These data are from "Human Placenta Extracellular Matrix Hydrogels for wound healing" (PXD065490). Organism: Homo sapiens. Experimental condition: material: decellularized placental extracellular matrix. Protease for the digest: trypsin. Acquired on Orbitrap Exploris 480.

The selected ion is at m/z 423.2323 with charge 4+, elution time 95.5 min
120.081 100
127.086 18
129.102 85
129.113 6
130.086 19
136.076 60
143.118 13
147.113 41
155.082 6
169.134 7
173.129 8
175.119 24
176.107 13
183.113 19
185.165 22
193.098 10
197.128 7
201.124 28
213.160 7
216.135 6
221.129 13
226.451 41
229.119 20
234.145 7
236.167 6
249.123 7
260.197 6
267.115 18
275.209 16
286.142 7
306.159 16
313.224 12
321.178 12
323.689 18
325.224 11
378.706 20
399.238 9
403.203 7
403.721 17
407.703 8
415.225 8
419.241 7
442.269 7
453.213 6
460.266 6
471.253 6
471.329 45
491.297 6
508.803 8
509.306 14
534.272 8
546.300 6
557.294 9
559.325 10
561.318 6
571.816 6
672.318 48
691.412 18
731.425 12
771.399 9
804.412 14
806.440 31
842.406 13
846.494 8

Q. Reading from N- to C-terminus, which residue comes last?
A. K (lysine).

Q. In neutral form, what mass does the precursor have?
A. In daltons, 1688.900, from (m/z − 1.00728) × 4.

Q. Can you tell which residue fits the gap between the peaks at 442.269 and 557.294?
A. Delta = 115.025; match: aspartate (D) (residue mass 115.027).

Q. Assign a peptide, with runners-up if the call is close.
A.
* KALEDDVIDGYPVKK | secure, 99%

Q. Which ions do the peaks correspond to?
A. y1 147.113, y2 275.209, y4 471.329, y4^2+ 236.167, y6 691.412, y7 806.440, y7^2+ 403.721, y8^2+ 460.266, b3 313.224, b4 442.269, b5 557.294, b6 672.318, b7 771.399, y1-H2O 129.102, y1-NH3 130.086, b2-NH3 183.113, int. IDG 286.142, int. PVK 325.224, Imm-Y 136.076

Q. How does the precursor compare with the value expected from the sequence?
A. With a calculated m/z of 423.2319, the error comes to +0.9 ppm.